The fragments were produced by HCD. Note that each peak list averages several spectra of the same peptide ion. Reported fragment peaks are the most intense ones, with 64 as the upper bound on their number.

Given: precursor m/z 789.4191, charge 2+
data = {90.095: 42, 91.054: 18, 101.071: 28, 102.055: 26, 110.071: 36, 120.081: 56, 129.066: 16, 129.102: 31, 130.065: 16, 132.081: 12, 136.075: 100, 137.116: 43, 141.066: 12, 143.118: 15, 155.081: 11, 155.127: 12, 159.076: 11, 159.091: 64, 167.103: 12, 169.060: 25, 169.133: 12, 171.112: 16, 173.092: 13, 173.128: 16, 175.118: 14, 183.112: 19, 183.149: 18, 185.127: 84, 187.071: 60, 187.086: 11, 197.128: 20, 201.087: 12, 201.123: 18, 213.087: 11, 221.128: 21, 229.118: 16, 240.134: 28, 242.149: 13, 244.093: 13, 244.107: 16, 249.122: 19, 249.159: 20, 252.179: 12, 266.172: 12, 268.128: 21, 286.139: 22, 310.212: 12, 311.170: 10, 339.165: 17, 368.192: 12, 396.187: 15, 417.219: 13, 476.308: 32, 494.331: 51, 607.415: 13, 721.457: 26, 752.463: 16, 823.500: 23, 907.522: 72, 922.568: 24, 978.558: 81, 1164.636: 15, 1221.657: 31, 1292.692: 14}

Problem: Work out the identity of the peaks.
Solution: 101.071 int AG-CO, 102.055 a1+, 129.066 int AG, 143.118 int VA-CO, 159.076 a2+, 159.091 imm(W), 169.060 b2-H2O+, 171.112 int VA, 185.127 y1+, 187.071 b2+, 244.093 int EN, 244.107 int GW, 268.128 b3-H2O+, 286.139 b3+, 310.212 int PLV, 339.165 b4-H2O+, 396.187 b5-H2O+, 494.331 y4+, 607.415 y5+, 721.457 y6+, 907.522 y8+, 978.558 y9+, 1164.636 y10+, 1221.657 y11+, 1292.692 y12+

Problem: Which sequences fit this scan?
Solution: EGVAGWAGENLPLVR[Label:13C(6)15N(4)] [99%]

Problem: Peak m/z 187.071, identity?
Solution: m/z 187.071 is due to b2+, that is, the first 2 residues (EG), charge 1+.

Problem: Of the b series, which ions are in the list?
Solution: b2 and b3.